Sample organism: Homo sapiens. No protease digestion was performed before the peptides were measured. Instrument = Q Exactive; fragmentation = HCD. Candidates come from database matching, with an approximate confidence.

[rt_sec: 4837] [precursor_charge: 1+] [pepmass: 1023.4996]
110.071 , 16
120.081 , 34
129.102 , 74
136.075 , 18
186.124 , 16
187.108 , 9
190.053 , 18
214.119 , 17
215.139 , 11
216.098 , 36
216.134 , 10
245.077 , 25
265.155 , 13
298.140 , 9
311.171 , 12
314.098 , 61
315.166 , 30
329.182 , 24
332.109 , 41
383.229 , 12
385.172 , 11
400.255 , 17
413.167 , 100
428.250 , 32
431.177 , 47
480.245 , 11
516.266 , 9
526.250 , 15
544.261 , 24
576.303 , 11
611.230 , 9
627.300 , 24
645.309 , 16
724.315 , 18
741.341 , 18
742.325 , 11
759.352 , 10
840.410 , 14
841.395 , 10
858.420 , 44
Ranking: {"DESVLTNVF": 0.99}
Modified residues: none
Elemental formula: C45H70N10O17
Calculated monoisotopic mass: 1022.4920 Da
Precursor mass error: +0.3 ppm
Share of listed intensity explained: 71%
Bonds covered: 7 of 8
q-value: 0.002
Identified fragments: imm F at 120.081, NV-28 internal at 186.124, SV internal at 187.108, NV internal at 214.119, LT internal at 215.139, TN internal at 216.098, b_2 at 245.077, y_2 at 265.155, LTN-18 internal at 311.171, TNV internal at 315.166, LTN internal at 329.182, b_3 at 332.109, b_4-18 at 413.167, VLTN internal at 428.250, b_4 at 431.177, y_4 at 480.245, a_5 at 516.266, b_5-18 at 526.250, b_5 at 544.261, y_5-17 at 576.303, b_6-18 at 627.300, b_6 at 645.309, b_7-18 at 741.341, b_7-17 at 742.325, b_7 at 759.352, b_8-18 at 840.410, b_8-17 at 841.395, b_8 at 858.420